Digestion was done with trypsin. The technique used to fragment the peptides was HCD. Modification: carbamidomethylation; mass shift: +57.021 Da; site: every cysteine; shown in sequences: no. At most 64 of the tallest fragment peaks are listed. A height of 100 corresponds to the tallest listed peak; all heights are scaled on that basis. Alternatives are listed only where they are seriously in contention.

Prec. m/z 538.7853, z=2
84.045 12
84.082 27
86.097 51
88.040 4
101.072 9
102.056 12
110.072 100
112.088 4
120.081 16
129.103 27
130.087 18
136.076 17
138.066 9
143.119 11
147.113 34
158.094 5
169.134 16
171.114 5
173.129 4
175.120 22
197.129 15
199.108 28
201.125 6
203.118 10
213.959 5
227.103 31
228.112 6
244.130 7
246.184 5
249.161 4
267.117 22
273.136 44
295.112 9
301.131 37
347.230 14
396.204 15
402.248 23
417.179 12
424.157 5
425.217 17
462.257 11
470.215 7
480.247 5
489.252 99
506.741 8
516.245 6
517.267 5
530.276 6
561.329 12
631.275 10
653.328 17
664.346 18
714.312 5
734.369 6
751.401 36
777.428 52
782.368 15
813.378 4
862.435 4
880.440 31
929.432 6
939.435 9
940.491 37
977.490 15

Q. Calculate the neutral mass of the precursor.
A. The calculation (m/z − 1.00728) × 2 returns 1075.556 Da.

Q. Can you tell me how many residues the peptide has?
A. It has 9 residues.

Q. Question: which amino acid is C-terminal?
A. Lysine, written K.

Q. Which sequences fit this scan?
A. {"VPEW[Trp->Kynurenin]VDTVK": "strong, 90%"}

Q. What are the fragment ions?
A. imm. E-H2O = 84.045, imm. K-NH3 = 84.082, imm. D = 88.040, imm. E = 102.056, y1-H2O = 129.103, y1-NH3 = 130.087, y1 = 147.113, a2 = 169.134, b2 = 197.129, y2 = 246.184, y3 = 347.230, internal PEW[Trp->Kynurenin] = 417.179, y4 = 462.257, y8-H2O 2+ = 480.247, y8 2+ = 489.252, b4 = 516.245, parent-NH3 2+ = 530.276, y5 = 561.329, internal PEW[Trp->Kynurenin]VD = 631.275, y6-NH3 = 734.369, y6 = 751.401, b7-H2O = 813.378, y7-H2O = 862.435, y7 = 880.440, y8 = 977.490

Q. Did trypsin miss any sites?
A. No, none.

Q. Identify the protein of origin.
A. Small ribosomal subunit protein eS19 (RPS19, P39019), residues 30 to 38.